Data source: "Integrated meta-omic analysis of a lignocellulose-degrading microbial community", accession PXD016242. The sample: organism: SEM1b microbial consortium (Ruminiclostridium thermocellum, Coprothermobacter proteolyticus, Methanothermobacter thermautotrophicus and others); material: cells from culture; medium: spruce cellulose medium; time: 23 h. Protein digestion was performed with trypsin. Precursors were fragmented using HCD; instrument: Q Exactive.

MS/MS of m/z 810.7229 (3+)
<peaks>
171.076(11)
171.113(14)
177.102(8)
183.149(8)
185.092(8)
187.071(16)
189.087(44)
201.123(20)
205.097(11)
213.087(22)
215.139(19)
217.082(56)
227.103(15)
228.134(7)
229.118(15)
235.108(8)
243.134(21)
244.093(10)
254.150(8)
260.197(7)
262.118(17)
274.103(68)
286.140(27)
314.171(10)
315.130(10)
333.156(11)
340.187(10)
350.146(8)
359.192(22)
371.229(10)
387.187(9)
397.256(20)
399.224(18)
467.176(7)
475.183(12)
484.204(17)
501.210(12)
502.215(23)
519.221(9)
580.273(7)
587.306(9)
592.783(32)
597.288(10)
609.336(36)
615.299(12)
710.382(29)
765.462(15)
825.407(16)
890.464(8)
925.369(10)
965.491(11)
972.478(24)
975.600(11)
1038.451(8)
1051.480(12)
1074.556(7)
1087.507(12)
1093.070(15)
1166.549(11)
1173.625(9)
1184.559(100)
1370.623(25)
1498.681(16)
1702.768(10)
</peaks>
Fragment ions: GI internal 171.113, GF-CO internal 177.102, PD-CO internal 185.092, EG internal 187.071, a2 189.087, ID-CO internal 201.123, GF internal 205.097, PD internal 213.087, b2 217.082, EP internal 227.103, ID internal 229.118, y2 260.197, GFG internal 262.118, b3 274.103, GID internal 286.140, GAGE internal 315.130, GFGA internal 333.156, PDH internal 350.146, a4 359.192, b4 387.187, y3 397.256, GIDI internal 399.224, PDFD internal 475.183, b5-H2O 484.204, b5 502.215, a6 587.306, y10^2 592.783, b6-H2O 597.288, y5 609.336, b6 615.299, y6 710.382, y7 825.407, y8 972.478, y9 1087.507, y10-H2O 1166.549, y10 1184.559, y12 1370.623, y14 1498.681, y16 1702.768
Hits:
1. SEGIDIIGFGAGEPDFDTPDHIK 99%
Molecular formula: C108H160N26O38
Error: +3.4 ppm
Intensity explained: 76%
Backbone bonds with an ion: 16 of 22
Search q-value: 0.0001
From protein: Aminotransferase (Cthe_0755, A3DDG1)
Residues: 27-49